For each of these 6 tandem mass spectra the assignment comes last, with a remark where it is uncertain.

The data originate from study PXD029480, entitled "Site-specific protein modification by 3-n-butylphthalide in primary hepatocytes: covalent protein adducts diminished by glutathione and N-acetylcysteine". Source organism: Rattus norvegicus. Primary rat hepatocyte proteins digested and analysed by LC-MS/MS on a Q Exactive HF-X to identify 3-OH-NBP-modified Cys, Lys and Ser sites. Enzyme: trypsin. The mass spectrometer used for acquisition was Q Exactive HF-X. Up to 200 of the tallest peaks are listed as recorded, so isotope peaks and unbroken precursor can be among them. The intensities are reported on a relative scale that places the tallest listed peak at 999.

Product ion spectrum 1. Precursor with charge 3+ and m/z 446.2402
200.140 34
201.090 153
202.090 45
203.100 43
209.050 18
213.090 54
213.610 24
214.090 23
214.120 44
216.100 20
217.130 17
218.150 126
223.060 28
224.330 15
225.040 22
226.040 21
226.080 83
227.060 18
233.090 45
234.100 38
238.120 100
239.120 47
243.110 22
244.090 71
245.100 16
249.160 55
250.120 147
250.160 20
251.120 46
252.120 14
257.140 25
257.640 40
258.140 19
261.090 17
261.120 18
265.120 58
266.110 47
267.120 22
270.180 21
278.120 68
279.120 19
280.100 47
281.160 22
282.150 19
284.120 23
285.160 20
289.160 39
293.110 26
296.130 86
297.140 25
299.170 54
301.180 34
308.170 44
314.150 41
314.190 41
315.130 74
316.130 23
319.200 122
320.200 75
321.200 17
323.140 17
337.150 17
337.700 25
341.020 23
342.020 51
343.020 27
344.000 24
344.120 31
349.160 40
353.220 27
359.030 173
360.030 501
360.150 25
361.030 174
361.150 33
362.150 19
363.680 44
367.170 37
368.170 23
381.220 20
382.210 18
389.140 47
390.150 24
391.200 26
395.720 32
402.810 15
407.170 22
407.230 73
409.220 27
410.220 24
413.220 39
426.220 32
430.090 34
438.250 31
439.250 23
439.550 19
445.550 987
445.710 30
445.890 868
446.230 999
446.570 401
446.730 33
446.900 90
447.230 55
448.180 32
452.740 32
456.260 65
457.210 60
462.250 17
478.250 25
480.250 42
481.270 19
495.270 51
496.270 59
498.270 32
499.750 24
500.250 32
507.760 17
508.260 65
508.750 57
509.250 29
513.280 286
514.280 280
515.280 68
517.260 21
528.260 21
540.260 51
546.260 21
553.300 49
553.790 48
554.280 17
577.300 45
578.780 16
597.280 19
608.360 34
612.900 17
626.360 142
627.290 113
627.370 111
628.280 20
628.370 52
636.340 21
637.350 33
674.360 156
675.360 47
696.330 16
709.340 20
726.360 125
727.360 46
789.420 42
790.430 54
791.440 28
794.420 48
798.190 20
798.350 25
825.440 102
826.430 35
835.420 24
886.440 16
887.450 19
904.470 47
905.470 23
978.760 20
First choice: NVQGIVVSNHGGR
Confidence: 90%
Calculated monoisotopic mass: 1335.7007 Da; Share of listed intensity explained: 8%; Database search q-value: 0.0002; Observed mass: 1335.699 Da
Marked peaks: 726.360 y7 | 627.290 y6 | 825.440 y8 | 540.260 y5 | 553.300 b11++ | 553.790 y11-NH3++ | 727.360 y7 13C | 214.120 b2 | 363.680 y7++ | 314.150 y6++ | 413.220 y8++ | 289.160 y3 | 498.270 y10++ | 426.220 y4 | 213.610 y4++ | 709.340 y7-NH3

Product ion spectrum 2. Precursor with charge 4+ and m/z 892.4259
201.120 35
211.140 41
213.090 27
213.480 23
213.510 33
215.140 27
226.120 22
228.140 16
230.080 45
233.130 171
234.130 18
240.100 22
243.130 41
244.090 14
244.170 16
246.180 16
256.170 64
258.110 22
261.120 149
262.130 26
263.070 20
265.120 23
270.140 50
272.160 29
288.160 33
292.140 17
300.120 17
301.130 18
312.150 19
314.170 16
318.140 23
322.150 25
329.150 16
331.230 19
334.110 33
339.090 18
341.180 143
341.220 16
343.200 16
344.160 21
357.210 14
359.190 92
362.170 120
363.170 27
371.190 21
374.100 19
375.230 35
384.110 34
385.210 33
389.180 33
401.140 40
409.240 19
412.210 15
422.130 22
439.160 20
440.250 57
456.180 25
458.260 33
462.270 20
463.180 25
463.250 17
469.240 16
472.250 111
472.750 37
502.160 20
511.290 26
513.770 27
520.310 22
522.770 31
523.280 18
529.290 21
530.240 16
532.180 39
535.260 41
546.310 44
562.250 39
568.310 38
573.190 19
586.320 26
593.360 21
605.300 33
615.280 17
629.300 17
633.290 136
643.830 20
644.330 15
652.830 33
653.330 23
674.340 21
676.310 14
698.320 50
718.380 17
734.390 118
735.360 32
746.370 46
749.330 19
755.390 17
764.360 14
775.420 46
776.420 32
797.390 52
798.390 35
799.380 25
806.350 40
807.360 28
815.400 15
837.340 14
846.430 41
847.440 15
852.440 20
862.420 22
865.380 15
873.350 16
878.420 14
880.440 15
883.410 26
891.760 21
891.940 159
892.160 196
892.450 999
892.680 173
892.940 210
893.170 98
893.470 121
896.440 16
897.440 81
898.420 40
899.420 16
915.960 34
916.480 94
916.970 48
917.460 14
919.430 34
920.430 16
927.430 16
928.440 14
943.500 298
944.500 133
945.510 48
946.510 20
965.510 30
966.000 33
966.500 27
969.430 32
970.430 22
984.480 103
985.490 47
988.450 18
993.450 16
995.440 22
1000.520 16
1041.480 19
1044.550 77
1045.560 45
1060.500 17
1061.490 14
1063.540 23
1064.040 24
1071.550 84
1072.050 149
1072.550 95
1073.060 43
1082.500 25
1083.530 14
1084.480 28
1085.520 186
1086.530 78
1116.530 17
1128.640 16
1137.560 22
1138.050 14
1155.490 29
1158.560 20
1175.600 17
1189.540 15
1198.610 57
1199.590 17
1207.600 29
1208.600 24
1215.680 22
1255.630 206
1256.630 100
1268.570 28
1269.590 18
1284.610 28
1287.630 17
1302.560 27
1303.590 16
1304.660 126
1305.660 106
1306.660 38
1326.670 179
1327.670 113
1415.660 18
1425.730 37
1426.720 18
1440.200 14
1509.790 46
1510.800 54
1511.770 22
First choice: AALEQDM[Oxidation]AFWYGPHWQEAIPYTPATQHYVK isolated at M+2
Confidence: 75%
Other candidates: AALEQDMAFWYGP[Oxidation]HWQEAIPYTPATQHYVK isolated at M+2, probability 5%
Observed mass: 3565.674 Da (M+2 peak)
Marked peaks (best match): 943.500 y8 | 944.500 y8 13C | 1304.660 y11 | 472.250 y8++ | 1305.660 y11 13C | 1044.550 y9 | 256.170 b3 | 945.510 y8 13C2 | 775.420 y6 | 1045.560 y9 13C | 546.310 y4 | 846.430 y7 | 1306.660 y11 13C2 | 472.750 y8++ 13C | 385.210 b4 | 652.830 y11++ | 776.420 y6 13C | 522.770 y9++ | 1207.600 y10 | 1302.560 b22-H2O++ | 513.770 y9-H2O++ | 1208.600 y10 13C | 653.330 y11++ 13C | 643.830 y11-H2O++ | 946.510 y8 13C3 | 409.240 y3 | 463.250 y8-H2O++ | 1287.630 y11-NH3 | 246.180 y2 | 993.450 b9 | 847.440 y7 13C | 644.330 y11-H2O++ 13C | 357.210 a4 | 1083.530 y18++

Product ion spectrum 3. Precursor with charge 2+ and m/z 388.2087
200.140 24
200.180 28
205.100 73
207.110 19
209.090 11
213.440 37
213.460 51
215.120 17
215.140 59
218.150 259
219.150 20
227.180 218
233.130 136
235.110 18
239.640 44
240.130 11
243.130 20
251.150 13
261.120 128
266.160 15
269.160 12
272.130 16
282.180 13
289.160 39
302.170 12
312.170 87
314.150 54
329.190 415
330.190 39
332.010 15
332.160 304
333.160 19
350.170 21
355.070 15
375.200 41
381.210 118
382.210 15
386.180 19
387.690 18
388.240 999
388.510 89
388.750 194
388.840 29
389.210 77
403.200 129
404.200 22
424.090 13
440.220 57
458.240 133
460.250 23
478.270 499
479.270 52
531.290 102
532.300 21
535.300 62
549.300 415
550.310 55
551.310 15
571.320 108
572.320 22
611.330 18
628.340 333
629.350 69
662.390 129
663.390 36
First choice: FGIEPGR
Confidence: 95%
Calculated monoisotopic mass: 774.4024 Da; Share of listed intensity explained: 21%; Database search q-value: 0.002; Observed mass: 774.403 Da
Marked peaks: 329.190 y3 | 628.340 y6 | 458.240 y4 | 571.320 y5 | 312.170 y3-NH3 | 205.100 b2 | 440.220 y4-H2O | 330.190 y3 13C | 572.320 y5 13C

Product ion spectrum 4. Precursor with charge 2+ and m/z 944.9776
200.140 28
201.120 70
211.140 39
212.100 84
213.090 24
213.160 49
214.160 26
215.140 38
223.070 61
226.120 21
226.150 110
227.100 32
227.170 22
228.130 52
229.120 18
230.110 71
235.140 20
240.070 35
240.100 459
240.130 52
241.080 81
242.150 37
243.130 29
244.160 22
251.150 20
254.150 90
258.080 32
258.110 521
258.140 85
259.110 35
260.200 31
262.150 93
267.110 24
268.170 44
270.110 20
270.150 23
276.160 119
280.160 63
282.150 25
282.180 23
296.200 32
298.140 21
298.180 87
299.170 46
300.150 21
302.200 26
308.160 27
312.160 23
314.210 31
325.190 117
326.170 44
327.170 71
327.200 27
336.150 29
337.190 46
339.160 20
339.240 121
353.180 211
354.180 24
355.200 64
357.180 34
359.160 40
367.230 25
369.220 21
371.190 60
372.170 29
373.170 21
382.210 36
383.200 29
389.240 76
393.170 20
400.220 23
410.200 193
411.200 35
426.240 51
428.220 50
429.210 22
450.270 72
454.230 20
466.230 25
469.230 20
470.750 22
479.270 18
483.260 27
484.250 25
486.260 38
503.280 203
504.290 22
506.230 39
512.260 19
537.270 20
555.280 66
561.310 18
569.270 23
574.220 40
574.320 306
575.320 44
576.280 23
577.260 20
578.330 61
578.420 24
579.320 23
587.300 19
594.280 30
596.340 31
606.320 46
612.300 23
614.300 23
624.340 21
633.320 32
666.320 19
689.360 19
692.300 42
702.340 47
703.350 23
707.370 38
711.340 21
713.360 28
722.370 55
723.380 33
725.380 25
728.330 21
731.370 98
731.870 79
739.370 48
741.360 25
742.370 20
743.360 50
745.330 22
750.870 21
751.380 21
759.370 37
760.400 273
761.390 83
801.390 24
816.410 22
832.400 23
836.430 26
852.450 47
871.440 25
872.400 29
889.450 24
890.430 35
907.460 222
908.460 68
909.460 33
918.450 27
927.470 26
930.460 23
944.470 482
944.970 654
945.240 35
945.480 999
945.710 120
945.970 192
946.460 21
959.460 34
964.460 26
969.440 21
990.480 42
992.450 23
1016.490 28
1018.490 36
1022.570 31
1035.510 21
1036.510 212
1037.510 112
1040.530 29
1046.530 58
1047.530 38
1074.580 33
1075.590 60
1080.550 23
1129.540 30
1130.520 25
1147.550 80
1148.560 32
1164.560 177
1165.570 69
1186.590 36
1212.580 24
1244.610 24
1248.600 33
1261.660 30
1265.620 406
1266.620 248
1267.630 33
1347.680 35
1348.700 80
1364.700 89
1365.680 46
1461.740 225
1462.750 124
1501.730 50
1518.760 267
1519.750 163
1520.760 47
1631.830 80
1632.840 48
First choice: EQLGPVTQEFWANLEK
Confidence: 99%
Calculated monoisotopic mass: 1887.9367 Da; Share of listed intensity explained: 61%; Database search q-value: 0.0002; Observed mass: 1887.941 Da
Marked peaks: 945.480 parent++ 13C | 944.970 parent++ | 258.110 b2 | 240.100 b2-H2O | 1265.620 y10 | 574.320 y5 | 760.400 y6 | 1518.760 y13 | 1266.620 y10 13C | 1461.740 y12 | 907.460 y7 | 1036.510 y8 | 353.180 b3-H2O | 503.280 y4 | 410.200 b4-H2O | 1164.560 y9 | 1462.750 y12 13C | 276.160 y2 | 1037.510 y8 13C | 731.370 y12++ | 254.150 int GPV | 1364.700 y11 | 258.140 y2-H2O | 241.080 b2-NH3 | 1631.830 y14 | 1147.550 y9-NH3 | 731.870 y12++ 13C | 389.240 y3 | 230.110 a2 | 1165.570 y9 13C | 908.460 y7 13C | 555.280 int PVTQE | 355.200 int GPVT | 371.190 b3 | 722.370 y12-H2O++ | 743.360 y6-NH3 | 428.220 b4 | 1501.730 y13-NH3 | 1632.840 y14 13C | 606.320 b6-H2O | 299.170 int QLG | 575.320 y5 13C | 707.370 b7-H2O | 486.260 y4-NH3 | 242.150 int QL | 1018.490 y8-H2O | 411.200 b4-H2O 13C | 890.430 y7-NH3 | 1347.680 y11-NH3 | 357.180 int NLE | 1267.630 y10 13C2 | 1248.600 y10-NH3 | 909.460 y7 13C2 | 1148.560 y9-NH3 13C | 633.320 y10++ | 596.340 a6 | 1129.540 b10 | 372.170 int WAN | 836.430 b8-NH3 | 964.460 b9-H2O | 871.440 y15-H2O++ | 725.380 b7 | 889.450 y7-H2O | 354.180 b3-H2O 13C | 400.220 a4 | 816.410 y14++ | 751.380 y13-NH3++ | 624.340 b6 | 750.870 y13-H2O++

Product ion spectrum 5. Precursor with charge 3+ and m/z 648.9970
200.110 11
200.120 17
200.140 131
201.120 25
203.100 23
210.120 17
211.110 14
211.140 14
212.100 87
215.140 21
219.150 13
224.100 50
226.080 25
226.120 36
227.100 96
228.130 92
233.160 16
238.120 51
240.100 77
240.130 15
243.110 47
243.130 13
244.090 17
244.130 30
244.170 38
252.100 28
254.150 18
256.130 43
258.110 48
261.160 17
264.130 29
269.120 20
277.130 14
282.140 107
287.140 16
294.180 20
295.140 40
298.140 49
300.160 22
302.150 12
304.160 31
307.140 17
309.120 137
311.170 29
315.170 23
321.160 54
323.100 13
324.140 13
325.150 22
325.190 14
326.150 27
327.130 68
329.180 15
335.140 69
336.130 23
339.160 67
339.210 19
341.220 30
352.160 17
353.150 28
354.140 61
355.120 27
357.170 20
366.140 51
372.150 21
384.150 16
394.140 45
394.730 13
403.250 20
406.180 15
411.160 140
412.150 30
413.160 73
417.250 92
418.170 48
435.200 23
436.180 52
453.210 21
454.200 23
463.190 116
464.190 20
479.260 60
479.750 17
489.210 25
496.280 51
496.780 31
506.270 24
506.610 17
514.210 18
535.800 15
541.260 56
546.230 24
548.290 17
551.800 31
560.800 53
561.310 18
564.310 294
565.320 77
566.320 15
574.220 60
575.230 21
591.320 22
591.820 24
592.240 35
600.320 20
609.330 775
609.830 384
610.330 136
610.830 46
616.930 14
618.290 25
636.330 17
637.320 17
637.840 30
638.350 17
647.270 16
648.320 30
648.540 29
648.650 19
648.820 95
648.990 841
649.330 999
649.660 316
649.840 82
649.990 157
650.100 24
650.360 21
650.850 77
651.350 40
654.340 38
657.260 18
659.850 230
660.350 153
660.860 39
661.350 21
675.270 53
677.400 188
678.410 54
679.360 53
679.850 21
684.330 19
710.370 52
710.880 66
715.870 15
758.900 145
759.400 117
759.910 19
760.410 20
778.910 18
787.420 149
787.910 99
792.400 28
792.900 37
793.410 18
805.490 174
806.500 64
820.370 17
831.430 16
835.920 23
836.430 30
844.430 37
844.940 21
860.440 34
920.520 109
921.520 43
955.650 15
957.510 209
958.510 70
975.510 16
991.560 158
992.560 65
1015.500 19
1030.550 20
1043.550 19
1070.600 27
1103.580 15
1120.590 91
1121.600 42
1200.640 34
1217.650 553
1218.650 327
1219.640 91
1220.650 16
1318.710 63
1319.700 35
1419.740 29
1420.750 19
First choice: EGANGPTTPEADKIFLER
Confidence: 99%
Calculated monoisotopic mass: 1943.9589 Da; Share of listed intensity explained: 64%; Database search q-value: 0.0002; Observed mass: 1943.969 Da
Marked peaks: 649.330 parent+++ 13C | 648.990 parent+++ | 609.330 y10++ | 1217.650 y10 | 609.830 y10++ 13C | 1218.650 y10 13C | 649.660 parent+++ 13C2 | 564.310 y4 | 659.850 y11++ | 677.400 y5 | 805.490 y6 | 991.560 y8 | 649.990 parent+++ 13C3 | 660.350 y11++ 13C | 787.420 y14++ | 758.900 y13++ | 411.160 b5-H2O | 610.330 y10++ 13C2 | 759.400 y13++ 13C | 920.520 y7 | 227.100 int PE | 417.250 y3 | 1120.590 y9 | 240.100 b3-H2O | 992.560 y8 13C | 806.500 y6 13C | 1318.710 y11 | 354.140 b4-H2O | 541.260 int PEADK | 560.800 y9++ | 710.370 y12++ | 238.120 int GPT-H2O | 496.280 y8++ | 298.140 int PEA | 258.110 b3 | 243.110 int GAN | 610.830 y10++ 13C3 | 921.520 y7 13C | 256.130 int GPT | 1121.600 y9 13C | 654.340 int PEADKI | 844.430 y15++ | 1200.640 y10-NH3 | 496.780 y8++ 13C | 304.160 y2 | 551.800 y9-H2O++ | 244.130 int DK | 412.150 b5-NH3 | 1419.740 y12 | 355.120 b4-NH3 | 203.100 int TT | 835.920 y15-NH3++ | 372.150 b4 | 403.250 y6++ | 600.320 y10-H2O++ | 1420.750 y12 13C | 778.910 y14-NH3++ | 261.160 int IF | 200.120 y3-H2O++ | 1103.580 y9-NH3 | 394.730 y6-NH3++

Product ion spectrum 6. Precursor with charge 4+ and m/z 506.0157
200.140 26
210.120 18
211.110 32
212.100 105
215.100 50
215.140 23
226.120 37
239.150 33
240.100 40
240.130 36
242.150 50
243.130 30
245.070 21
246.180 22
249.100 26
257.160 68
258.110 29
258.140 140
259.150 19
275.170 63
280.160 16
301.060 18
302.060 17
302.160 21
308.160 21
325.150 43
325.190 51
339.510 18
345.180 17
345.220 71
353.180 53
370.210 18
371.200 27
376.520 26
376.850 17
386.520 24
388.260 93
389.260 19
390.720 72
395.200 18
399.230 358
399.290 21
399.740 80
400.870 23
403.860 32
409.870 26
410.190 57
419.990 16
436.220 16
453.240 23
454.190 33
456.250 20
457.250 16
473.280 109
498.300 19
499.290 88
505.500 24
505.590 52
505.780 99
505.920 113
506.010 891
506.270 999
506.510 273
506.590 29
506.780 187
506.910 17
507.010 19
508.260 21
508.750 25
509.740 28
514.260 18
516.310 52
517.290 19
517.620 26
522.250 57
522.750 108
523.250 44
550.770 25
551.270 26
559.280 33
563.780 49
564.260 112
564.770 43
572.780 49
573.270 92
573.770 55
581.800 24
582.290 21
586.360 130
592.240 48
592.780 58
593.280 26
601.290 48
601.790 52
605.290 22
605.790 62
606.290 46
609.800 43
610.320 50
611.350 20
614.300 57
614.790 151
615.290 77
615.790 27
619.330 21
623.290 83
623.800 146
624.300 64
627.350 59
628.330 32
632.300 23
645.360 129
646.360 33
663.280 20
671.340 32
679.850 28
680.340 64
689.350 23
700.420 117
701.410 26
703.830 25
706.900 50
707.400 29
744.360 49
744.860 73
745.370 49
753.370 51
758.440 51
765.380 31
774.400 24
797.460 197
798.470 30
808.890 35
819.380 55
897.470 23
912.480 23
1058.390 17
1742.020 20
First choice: QVDEHARPQTTLEQLQK
Confidence: 99%
Calculated monoisotopic mass: 2020.0338 Da; Share of listed intensity explained: 27%; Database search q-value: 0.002; Observed mass: 2020.034 Da
Marked peaks: 623.800 b11-NH3++ | 258.140 y2-NH3 | 645.360 y5 | 522.750 b9-NH3++ | 388.260 y3 | 573.270 b10-NH3++ | 499.290 y4-NH3 | 623.290 b11-H2O++ | 744.860 b13-NH3++ | 257.160 y2-H2O | 680.340 b12-NH3++ | 624.300 b11-NH3++ 13C | 275.170 y2 | 627.350 y5-H2O | 522.250 b9-H2O++ | 410.190 b7-NH3++ | 819.380 b7-NH3 | 573.770 b10-NH3++ 13C | 516.310 y4 | 758.440 y6 | 753.370 b13++ | 706.900 y12++ | 744.360 b13-H2O++ | 572.780 b10-H2O++ | 592.240 b5-NH3 | 523.250 b9-NH3++ 13C | 325.150 b3-H2O | 808.890 b14-NH3++ | 646.360 y5 13C | 454.190 b4-H2O | 628.330 y5-NH3 | 211.110 b2-NH3 | 707.400 y12++ 13C | 679.850 b12-H2O++ | 517.620 y13+++ 13C | 200.140 a2 | 897.470 y15++ | 632.300 b11++ | 663.280 b6-NH3 | 389.260 y3 13C | 517.290 y13+++ | 210.120 b2-H2O | 370.210 int QLQ